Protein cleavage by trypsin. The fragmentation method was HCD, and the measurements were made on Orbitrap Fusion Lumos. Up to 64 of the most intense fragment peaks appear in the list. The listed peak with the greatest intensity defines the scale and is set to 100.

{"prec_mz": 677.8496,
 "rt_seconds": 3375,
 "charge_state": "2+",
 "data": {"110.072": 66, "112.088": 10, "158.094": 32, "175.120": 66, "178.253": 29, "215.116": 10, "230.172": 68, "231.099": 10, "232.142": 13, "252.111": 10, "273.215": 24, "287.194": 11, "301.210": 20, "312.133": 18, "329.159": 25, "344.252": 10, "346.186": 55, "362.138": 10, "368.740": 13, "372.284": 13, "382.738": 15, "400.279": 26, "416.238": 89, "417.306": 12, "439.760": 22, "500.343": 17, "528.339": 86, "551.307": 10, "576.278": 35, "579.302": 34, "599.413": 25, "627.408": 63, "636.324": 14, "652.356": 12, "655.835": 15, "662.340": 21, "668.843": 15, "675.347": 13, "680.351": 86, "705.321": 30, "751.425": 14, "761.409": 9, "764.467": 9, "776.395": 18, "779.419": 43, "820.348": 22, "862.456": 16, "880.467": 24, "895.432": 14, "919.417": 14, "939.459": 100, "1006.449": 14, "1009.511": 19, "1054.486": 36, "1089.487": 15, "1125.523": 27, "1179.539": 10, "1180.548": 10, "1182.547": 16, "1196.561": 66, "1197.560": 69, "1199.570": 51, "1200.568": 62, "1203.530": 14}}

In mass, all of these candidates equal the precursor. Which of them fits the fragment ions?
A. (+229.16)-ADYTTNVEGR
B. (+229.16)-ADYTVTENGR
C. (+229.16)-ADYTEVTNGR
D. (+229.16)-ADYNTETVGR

Answer: B, (+229.16)-ADYTVTENGR. Matched b and y ions: 12 for A, 15 for B, 13 for C and 10 for D.

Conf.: secure, 99%
Peak identities: immonium R-NH3 (112.09), y1-NH3 (158.09), y1 (175.12), y2-NH3 (215.12), whole tag (230.17), TE internal (231.10), y2 (232.14), a1 (273.22), b1 (301.21), y3-NH3 (329.16), y3 (346.19), b2 (416.24), a3 (551.31), y5 (576.28), b3 (579.30), a4 (652.36), b4-H2O (662.34), precursor-H2O^2 (668.84), y6 (675.35), b4 (680.35), a5 (751.43), b5-H2O (761.41), y7 (776.40), b5 (779.42), b6-H2O (862.46), b6 (880.47), y8 (939.46), b7 (1009.51), y9 (1054.49)